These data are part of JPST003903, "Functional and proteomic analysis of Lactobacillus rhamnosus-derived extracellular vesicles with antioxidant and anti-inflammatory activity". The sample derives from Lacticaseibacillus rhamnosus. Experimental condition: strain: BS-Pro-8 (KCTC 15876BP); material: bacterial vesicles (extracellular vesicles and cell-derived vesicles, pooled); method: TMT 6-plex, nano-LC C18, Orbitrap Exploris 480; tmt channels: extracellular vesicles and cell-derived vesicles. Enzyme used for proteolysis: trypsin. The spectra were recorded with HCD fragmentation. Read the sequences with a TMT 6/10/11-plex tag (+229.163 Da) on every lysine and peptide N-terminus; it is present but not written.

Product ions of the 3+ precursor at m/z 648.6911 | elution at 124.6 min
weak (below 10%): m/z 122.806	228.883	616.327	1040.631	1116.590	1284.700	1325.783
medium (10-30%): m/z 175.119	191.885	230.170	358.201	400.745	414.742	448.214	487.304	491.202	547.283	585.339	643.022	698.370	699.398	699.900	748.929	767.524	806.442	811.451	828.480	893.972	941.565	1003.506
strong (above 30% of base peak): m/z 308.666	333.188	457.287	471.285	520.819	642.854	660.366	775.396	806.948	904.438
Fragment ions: 642.854 is b9(2+), 333.188 is y3, 471.285 is b6(2+), 904.438 is y8, 308.666 is b3(2+), 520.819 is b7(2+), 660.366 is y6, 775.396 is y7, 806.948 is b12(2+) iso1, 547.283 is y5, 806.442 is b12(2+), 585.339 is b8(2+), 1003.506 is y9, 414.742 is b5(2+), 699.900 is b10(2+) iso1, 699.398 is b10(2+), 811.451 is b5-17, 448.214 is y4, 828.480 is b5, 175.119 is y1, 643.022 is precursor-17(3+), 698.370 is b4-17, 358.201 is b4(2+), 230.170 is cleaved tag, 941.565 is b6, 748.929 is b11(2+), 1284.700 is b9, 1116.590 is y10, 1040.631 is b7, 616.327 is b3
Peptide call: DRDVLIVEDIVDTGR
Confidence in the match: firm
Next best: none close
Modifications: only the fixed ones
Formula: C80[13C]4H143N22[15N]O29
Theoretical neutral mass: 1943.0527 Da
Bond coverage: 11 of 14
Taxon: Lacticaseibacillus rhamnosus